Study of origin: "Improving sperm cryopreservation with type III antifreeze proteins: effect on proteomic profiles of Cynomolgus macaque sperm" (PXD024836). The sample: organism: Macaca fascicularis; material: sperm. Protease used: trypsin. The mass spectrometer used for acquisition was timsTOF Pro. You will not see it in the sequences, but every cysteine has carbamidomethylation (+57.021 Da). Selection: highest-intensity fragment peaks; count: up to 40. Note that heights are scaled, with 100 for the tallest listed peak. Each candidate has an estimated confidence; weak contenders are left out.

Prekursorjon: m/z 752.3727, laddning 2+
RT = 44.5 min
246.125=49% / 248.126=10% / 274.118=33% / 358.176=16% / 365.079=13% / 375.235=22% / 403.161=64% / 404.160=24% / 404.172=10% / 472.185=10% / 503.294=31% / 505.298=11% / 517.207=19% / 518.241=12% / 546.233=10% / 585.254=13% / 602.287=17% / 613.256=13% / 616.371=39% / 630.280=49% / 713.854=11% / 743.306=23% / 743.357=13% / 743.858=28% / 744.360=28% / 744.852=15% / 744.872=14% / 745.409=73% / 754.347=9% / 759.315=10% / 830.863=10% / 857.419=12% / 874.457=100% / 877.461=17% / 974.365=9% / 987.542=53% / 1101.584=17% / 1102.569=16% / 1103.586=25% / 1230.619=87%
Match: CIENLEELQSLR
Est. probability: 99%
PTMs: only the fixed ones | Monoisotopic mass: 1502.7399 Da | Explained intensity: 71% | Stretches of unproven order: C1-I2, S10-R12
Annotated peaks:
874.457  y_7
1230.619  y_10
745.409  y_6
403.161  b_3
987.542  y_8
246.125  a_2
630.280  b_5
616.371  y_5
274.118  b_2
503.294  y_4
744.360  p-17^2+i
743.858  p-17^2
375.235  y_3
517.207  b_4
1101.584  y_9
743.357  p-18^2
613.256  b_5-17
857.419  y_7-17
759.315  b_6